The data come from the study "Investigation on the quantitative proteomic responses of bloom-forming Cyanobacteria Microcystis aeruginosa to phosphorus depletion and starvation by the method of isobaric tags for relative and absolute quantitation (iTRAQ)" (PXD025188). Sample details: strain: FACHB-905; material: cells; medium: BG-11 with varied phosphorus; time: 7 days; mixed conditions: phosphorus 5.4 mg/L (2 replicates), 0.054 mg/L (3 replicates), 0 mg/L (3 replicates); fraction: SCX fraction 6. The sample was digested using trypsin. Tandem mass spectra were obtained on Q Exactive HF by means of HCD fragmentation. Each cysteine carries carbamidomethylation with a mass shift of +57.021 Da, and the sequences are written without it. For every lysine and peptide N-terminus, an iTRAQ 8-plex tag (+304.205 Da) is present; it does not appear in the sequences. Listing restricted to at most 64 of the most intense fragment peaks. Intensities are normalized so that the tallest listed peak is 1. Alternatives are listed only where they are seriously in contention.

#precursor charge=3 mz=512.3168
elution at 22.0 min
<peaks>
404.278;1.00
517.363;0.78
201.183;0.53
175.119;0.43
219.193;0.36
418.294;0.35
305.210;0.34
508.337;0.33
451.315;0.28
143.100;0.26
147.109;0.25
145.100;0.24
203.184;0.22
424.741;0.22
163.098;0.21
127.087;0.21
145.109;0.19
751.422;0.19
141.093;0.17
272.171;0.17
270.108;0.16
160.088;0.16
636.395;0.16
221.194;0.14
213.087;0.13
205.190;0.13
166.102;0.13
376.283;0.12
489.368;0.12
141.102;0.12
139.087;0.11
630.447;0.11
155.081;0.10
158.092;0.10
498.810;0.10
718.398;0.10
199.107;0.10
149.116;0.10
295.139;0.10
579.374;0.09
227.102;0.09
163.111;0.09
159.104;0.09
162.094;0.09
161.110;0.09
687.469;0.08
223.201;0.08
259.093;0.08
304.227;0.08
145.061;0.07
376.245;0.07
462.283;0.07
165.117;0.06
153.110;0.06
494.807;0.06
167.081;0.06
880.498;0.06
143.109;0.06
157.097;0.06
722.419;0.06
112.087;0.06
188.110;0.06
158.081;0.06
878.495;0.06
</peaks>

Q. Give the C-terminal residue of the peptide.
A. K = lysine.

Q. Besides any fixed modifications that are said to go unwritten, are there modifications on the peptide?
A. Yes: deamidation on N6.

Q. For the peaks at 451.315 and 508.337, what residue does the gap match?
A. It works out to 57.022, which fits glycine (G) (residue mass 57.021).

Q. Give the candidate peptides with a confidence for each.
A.
  VIIGPN[+0.9840]GAGK - 99%

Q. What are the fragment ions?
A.
270.108: internal GPN[+0.9840]
305.210: intact tag
376.283: a1
404.278: b1
424.741: y6(2+)
451.315: y1
489.368: a2
508.337: y2
517.363: b2
579.374: y3
630.447: b3
636.395: y4
687.469: b4
751.422: y5

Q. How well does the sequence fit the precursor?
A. The error is -3.5 ppm relative to the theoretical m/z of 512.3186.

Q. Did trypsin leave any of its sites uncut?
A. Missed cleavages: none.